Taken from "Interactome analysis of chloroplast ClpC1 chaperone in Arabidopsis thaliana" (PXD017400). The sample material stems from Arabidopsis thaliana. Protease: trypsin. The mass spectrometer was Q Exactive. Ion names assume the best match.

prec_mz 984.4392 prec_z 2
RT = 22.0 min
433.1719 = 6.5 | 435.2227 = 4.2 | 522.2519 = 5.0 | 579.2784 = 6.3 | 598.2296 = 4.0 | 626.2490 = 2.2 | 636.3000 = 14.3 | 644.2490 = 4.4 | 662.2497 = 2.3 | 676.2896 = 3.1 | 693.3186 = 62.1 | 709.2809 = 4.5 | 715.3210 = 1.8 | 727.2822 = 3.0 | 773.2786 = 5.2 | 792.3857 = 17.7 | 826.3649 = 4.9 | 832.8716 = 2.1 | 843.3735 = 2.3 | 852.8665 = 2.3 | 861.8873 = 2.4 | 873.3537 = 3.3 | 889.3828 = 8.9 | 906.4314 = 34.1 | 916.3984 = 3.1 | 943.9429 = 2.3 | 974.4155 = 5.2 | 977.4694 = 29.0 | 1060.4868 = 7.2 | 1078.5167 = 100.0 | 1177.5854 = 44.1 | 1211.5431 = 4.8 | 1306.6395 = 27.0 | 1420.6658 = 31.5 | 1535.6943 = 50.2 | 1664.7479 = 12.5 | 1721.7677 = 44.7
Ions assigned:
- 435.2227: y4
- 522.2519: y5
- 579.2784: y6
- 636.3000: y7
- 693.3186: y8
- 792.3857: y9
- 906.4314: y10
- 977.4694: y11
- 1078.5167: y12
- 1177.5854: y13
- 1306.6395: y14
- 1420.6658: y15
- 1535.6943: y16
- 1664.7479: y17
- 832.8716: y17++
- 1721.7677: y18
- 433.1719: b4
- 662.2497: b6
- 676.2896: y8-NH3
- 1060.4868: y12-H2O
- 852.8665: y18-NH3++
- 773.2786: b7-H2O
- 826.3649: b8-CH4SO
Proposed sequence: M(+15.99)VGEN(+0.98)NEVTANVGGGSSSNK
Probability correct: 0.75
Other candidates: M(+15.99)VGENN(+0.98)EVTANVGGGSSSNK (0.20)
The doubt is over which residue is modified.
Protein's organism: Arabidopsis thaliana